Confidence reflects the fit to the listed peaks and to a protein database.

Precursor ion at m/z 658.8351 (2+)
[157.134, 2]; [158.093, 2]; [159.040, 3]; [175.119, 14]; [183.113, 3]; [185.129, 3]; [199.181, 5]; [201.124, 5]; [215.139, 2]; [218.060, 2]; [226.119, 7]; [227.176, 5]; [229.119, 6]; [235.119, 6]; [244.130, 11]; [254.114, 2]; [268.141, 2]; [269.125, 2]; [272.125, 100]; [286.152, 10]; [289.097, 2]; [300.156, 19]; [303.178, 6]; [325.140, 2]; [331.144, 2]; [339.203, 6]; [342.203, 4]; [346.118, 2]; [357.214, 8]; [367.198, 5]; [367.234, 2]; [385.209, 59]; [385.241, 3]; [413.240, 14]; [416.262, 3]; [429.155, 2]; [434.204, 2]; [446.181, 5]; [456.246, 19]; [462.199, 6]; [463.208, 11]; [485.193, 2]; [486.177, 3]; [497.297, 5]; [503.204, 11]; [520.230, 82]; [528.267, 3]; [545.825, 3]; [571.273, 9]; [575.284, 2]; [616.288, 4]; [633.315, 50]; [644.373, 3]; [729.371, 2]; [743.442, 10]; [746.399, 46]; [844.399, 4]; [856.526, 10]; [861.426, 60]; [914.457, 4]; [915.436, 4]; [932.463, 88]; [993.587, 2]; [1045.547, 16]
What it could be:
1. [+43.0058]-DLLADLIGC[+57.0215]QR (99%)
Elemental formula: C54H93N17O19S | Precursor mass error: +0.2 ppm | Explained intensity: 89% | Bond coverage: 10 of 10 | Protein's organism: Homo sapiens | Order not shown by the fragments: none
Peaks accounted for:
ion	m/z
b2	272.125
y8	932.463
y4	520.230
y7	861.426
b3	385.209
y5	633.315
y6	746.399
b4	456.246
int LAD	300.156
y9	1045.547
y1	175.119
int LLAD	413.240
y4-NH3	503.204
y3	463.208
a2	244.130
y2-NH3	286.152
b5	571.273
a3	357.214
int DL	229.119
y2	303.178
int DL-CO	201.124
int LL	227.176
int LL-CO	199.181
b3-H2O	367.198
y3-NH3	446.181
y5-NH3	616.288
y7-NH3	844.399
y8-H2O	914.457
int DLI	342.203
y8-NH3	915.436
b1	159.040
int LA	185.129
y1-NH3	158.093
y6-NH3	729.371
int GC[+57.0215]	218.060
int LA-CO	157.134
b2-H2O	254.114
int C[+57.0215]Q	289.097
int GC[+57.0215]Q	346.118
int IGC[+57.0215]	331.144

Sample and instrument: Sample from Homo sapiens. Sample conditions: clinical group: histologically normal; time: adult; material: CD4+ T cells; extract: basic reversed-phase peptide fractionation; method: basic reversed-phase fractionation, LTQ Orbitrap Elite; fraction: 15. The proteins were cleaved with trypsin. Note that fragmentation was by HCD.